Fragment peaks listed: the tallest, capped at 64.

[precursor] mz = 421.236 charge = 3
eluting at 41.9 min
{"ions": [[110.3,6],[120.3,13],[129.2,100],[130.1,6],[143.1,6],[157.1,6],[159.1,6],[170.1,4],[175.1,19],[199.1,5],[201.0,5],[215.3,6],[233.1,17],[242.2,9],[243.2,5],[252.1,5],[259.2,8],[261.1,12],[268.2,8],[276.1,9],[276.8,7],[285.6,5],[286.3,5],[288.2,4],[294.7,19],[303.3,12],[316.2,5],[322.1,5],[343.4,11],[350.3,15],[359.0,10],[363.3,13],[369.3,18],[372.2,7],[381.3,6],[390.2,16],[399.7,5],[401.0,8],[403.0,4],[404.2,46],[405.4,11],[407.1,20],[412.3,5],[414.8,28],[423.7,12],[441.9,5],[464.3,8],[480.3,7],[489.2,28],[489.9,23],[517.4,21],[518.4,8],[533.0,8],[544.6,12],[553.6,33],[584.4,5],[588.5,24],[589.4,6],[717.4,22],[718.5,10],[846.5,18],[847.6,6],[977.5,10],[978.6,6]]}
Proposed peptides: {"(+43.01)-LKMEEALTKR": 0.80, "LK(+43.01)MEEALTKR": 0.05}
Positional isomers that this scan does not fully resolve.
Measured neutral mass: 1260.686 Da
Matched peaks (best match):
175.1,y1
303.3,y2
404.2,y3
517.4,y4
259.2,y4^2+
588.5,y5
294.7,y5^2+
717.4,y6
359.0,y6^2+
846.5,y7
423.7,y7^2+
977.5,y8
489.2,y8^2+
553.6,y9^2+
369.3,y9^3+
350.3,y6-18^2+
414.8,y7-18^2+
268.2,b2-17
129.2,a1
363.3,b9^3+ or y9-18^3+
544.6,b9^2+ or y9-18^2+
405.4,y3 13C
518.4,y4 13C
589.4,y5 13C
718.5,y6 13C
847.6,y7 13C
978.6,y8 13C

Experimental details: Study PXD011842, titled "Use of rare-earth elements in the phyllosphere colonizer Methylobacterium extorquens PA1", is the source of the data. Organism of origin: Methylorubrum extorquens PA1. Experimental condition: strain: PA1; material: bacterial cells. Proteolysis was carried out with trypsin. Spectra from Orbitrap Fusion, fragmentation method HCD. MS2 resolution: low (0.5 m/z tolerance).